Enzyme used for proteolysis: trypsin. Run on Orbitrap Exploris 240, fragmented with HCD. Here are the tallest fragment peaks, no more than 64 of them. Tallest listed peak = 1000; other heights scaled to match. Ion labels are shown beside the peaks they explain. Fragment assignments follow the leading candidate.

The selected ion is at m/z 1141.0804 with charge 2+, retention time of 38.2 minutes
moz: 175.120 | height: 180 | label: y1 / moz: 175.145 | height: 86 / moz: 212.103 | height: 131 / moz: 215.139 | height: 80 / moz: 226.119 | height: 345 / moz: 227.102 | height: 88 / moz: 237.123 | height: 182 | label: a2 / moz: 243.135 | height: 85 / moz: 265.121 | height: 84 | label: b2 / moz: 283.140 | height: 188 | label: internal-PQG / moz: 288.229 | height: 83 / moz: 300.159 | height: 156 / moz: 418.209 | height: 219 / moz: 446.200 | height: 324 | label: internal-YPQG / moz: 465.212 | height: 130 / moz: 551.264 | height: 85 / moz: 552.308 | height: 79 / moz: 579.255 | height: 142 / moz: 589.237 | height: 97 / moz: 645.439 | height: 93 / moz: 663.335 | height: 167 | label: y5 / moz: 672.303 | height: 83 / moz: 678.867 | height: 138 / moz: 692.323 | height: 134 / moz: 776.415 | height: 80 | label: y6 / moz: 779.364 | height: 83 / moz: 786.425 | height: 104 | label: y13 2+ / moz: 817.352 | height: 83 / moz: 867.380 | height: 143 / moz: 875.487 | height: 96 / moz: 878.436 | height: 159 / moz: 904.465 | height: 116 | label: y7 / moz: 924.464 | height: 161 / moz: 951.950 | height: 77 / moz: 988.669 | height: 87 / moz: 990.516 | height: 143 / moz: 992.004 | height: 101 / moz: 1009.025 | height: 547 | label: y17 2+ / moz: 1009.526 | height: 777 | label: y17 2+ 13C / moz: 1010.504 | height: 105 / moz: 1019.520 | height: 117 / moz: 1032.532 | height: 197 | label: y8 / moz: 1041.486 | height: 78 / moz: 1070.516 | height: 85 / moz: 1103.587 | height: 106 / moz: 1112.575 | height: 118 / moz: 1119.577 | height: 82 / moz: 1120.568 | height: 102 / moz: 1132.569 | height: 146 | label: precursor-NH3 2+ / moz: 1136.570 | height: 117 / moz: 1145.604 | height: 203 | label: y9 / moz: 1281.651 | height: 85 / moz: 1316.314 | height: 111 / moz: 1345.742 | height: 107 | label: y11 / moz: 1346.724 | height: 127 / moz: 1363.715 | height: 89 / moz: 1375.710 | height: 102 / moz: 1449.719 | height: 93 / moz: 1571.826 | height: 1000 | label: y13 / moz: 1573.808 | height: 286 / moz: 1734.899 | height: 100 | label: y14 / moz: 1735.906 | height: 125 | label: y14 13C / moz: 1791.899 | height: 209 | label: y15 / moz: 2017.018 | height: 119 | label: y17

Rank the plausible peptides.
1. TYPQGYPESLIQQLGHFFR (prob. 90%)

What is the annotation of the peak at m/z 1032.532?
The annotation at m/z 1032.532 is y8, which stands for the last 8 residues (QQLGHFFR), charge 1+.

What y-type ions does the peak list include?
y1, y5, y6, y7, y8, y9, y11, y13, y14, y15 and y17.

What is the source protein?
Mesothelin (Msln, Q61468), residues 361 to 379.

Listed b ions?
b2.